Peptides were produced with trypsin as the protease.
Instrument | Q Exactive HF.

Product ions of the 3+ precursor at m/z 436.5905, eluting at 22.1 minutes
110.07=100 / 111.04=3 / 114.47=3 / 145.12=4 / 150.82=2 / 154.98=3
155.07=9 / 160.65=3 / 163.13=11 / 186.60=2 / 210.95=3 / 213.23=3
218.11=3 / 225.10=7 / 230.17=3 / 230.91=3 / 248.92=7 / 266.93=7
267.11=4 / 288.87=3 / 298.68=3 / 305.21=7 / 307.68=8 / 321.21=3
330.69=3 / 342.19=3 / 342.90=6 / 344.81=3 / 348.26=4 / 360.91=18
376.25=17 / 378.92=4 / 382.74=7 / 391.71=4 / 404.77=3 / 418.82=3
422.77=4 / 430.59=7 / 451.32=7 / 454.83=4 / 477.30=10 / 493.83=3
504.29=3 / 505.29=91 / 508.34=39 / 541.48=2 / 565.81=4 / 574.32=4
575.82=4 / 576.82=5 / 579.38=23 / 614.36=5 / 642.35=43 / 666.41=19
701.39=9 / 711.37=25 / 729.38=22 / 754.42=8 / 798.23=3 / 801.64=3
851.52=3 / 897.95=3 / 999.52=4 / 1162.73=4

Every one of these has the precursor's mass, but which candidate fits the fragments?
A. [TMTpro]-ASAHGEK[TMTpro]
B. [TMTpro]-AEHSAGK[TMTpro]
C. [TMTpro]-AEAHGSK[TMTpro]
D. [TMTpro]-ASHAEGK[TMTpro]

Answer: B

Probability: 99%
Annotated peaks: 110.07 (imm. H), 505.29 (b2), 642.35 (b3), 508.34 (y2), 711.37 (b4-H2O), 579.38 (y3), 729.38 (b4), 666.41 (y4), 376.25 (b1), 477.30 (a2), 701.39 (a4), 451.32 (y1), 305.21 (tag ion), 225.10 (internal HS), 430.59 (p-H2O^3+), 614.36 (a3), 391.71 (b5-H2O^2+), 348.26 (a1), 267.11 (internal EH)